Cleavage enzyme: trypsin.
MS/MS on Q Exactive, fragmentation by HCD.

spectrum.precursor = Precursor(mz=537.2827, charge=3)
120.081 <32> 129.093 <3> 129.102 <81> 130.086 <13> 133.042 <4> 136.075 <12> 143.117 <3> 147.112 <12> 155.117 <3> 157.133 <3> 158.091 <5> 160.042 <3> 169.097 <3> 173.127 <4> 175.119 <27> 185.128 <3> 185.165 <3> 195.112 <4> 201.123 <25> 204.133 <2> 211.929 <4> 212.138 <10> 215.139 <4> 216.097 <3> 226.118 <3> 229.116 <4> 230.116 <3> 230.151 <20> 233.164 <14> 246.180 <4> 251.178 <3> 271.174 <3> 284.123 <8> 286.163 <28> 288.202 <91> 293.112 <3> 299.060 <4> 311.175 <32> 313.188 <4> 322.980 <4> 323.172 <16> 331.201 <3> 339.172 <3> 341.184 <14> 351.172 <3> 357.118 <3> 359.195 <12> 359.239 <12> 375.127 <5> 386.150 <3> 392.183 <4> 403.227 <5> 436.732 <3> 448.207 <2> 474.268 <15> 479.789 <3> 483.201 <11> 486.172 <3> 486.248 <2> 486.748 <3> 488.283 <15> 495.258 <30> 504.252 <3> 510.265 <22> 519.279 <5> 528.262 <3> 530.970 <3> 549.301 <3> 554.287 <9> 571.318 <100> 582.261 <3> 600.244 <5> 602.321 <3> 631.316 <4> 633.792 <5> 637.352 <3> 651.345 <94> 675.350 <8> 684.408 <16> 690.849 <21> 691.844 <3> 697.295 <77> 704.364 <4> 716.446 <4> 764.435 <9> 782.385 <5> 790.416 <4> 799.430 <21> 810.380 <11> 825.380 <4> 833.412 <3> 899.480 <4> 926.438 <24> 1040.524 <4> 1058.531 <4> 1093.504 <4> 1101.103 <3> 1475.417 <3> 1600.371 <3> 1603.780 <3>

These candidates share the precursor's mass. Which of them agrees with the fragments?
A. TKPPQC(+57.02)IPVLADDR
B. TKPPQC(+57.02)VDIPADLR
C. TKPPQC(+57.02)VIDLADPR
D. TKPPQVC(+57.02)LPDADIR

The peptide is TKPPQC(+57.02)VDIPADLR (B). Match counts for b and y ions: 4 for A, 12 for B, 7 for C and 8 for D.

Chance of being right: 0.99
What each peak is:
m/z 175.119: y_1
m/z 288.202: y_2
m/z 403.227: y_3
m/z 474.268: y_4
m/z 571.318: y_5
m/z 286.163: y_5++
m/z 684.408: y_6
m/z 799.430: y_7
m/z 1058.531: y_9
m/z 690.849: y_12++
m/z 230.151: b_2
m/z 926.438: b_8
m/z 158.091: y_1-NH3
m/z 271.174: y_2-NH3
m/z 554.287: y_5-NH3
m/z 1040.524: y_9-H2O
m/z 212.138: b_2-H2O
m/z 284.123: PAD internal
m/z 323.172: PPQ internal
m/z 386.150: PQC(+57.02) internal
m/z 483.201: PPQC(+57.02) internal
m/z 600.244: PQC(+57.02)VD internal
m/z 697.295: PPQC(+57.02)VD internal
m/z 133.042: imm. C(cam)